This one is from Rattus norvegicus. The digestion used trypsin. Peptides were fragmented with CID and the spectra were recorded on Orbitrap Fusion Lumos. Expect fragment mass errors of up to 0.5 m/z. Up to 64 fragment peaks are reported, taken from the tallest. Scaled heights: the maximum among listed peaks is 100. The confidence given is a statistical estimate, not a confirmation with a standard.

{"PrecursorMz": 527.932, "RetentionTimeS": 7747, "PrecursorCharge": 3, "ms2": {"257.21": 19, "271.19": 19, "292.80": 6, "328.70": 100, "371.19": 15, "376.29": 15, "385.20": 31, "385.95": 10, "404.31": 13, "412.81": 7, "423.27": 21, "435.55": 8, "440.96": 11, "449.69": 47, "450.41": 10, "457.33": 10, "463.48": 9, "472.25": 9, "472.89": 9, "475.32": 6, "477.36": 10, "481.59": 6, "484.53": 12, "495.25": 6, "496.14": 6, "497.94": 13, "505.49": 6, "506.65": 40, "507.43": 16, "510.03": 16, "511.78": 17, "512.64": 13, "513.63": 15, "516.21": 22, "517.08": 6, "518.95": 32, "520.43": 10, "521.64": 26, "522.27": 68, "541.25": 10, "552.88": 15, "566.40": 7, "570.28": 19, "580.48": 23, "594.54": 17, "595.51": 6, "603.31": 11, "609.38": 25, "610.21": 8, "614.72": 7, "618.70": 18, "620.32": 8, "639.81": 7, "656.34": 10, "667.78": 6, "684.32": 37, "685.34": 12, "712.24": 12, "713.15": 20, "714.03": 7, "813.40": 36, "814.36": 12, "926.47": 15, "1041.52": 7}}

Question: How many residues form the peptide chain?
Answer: 11 residues in total.

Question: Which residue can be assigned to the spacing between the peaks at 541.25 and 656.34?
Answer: The distance between the peaks is 115.09, which fits the residue mass of aspartate (D), 115.03.

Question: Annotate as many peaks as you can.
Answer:
328.70: b4^2
522.27: parent-H2O^3
449.69: b6^2
506.65: b7^2
684.32: y5
813.40: y6
385.20: b5^2
580.48: b8^2
423.27: y3
271.19: b3^2
570.28: y4
926.47: y7
376.29: a2 or b5-H2O^2
404.31: b2
497.94: b7-H2O^2
685.34: y5 iso1
814.36: y6 iso1
440.96: b6-H2O^2
656.34: b4
541.25: b3
1041.52: y8

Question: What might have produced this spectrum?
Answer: (tmt)-SSHDLENFFTR
P(correct): 99%